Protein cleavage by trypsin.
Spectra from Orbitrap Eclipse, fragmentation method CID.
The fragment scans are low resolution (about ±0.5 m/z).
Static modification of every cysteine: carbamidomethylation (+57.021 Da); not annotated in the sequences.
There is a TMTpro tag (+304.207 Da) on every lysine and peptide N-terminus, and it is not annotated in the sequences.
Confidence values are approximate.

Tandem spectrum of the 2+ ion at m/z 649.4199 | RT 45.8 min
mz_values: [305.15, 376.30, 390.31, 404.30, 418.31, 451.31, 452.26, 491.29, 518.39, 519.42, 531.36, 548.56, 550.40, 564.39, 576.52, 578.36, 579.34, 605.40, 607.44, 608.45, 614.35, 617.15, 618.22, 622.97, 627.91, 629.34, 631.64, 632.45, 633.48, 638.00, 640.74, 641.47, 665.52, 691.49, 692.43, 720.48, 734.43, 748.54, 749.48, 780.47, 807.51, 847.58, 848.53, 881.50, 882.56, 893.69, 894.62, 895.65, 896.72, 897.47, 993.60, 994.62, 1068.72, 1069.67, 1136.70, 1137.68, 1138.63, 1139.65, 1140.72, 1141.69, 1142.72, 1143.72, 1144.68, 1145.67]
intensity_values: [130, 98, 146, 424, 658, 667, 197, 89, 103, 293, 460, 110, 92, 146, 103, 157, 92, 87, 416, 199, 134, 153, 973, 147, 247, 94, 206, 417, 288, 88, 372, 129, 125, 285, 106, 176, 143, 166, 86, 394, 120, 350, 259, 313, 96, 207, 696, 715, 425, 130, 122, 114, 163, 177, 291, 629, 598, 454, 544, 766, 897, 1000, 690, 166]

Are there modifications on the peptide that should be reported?
No modifications to list.

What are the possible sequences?
1) VSSIGVK 95%

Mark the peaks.
y1 451.31
y3 607.44
y4 720.48
y5 807.51
y6 894.62
b1 404.30
b2 491.29
b3 578.36
b4 691.49
b5 748.54
b6 847.58
a1 376.30
y2 or a3 550.40
precursor-H2O^2+ 640.74
y1 M+1 452.26
y3 M+1 608.45
b4 M+1 692.43
b5 M+1 749.48

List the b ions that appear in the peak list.
b1, b2, b3, b4, b5 and b6.

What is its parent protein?
Ankyrin-2 (ANK2, Q01484), residues 2070 to 2076 (not unique: other genes encoding it, 1).

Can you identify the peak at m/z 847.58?
At m/z 847.58 the ion is b6, which denotes the first 6 residues (VSSIGV), charge 1+.